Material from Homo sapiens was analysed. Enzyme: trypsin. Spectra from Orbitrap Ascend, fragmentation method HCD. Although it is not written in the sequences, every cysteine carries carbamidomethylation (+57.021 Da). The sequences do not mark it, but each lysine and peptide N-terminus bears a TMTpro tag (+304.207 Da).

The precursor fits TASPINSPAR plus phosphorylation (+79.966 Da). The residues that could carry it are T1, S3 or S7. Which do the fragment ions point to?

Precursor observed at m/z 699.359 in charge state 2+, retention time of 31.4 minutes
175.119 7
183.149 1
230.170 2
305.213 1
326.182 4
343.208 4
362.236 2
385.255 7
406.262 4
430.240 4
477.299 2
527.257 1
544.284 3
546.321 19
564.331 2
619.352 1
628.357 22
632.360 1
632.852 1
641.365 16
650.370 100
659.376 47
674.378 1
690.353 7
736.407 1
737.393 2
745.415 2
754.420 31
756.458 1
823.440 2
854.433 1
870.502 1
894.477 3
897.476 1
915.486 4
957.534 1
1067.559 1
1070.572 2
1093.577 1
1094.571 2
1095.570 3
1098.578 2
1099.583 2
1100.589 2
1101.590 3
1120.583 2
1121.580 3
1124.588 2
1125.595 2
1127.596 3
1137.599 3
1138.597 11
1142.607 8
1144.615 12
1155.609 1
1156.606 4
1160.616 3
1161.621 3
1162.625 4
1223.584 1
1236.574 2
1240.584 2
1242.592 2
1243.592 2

The modification is located at S3, i.e. TAS(ph)PINSPAR. Localization to S3 is in line with b1 at 406.262 and b2 at 477.299; localization to T1 is not. A modification at S3 accounts for y4 at 430.240, y5 at 544.284 and y7 at 754.420, whereas one at S7 does not.

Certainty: firm, 99%
Marked peaks: 175.12 is y1; 305.21 is cleaved tag; 326.18 is y3-17; 343.21 is y3; 406.26 is b1; 430.24 is y4; 477.30 is b2; 527.26 is y5-17; 544.28 is y5; 546.32 is b3-98; 650.37 is parent-98^2+; 690.35 is parent-18^2+; 736.41 is y7-18; 737.39 is y7-17; 754.42 is y7; 756.46 is b5-98; 823.44 is y8-98; 854.43 is b5; 870.50 is b6-98; 894.48 is y9-98; 957.53 is b7-98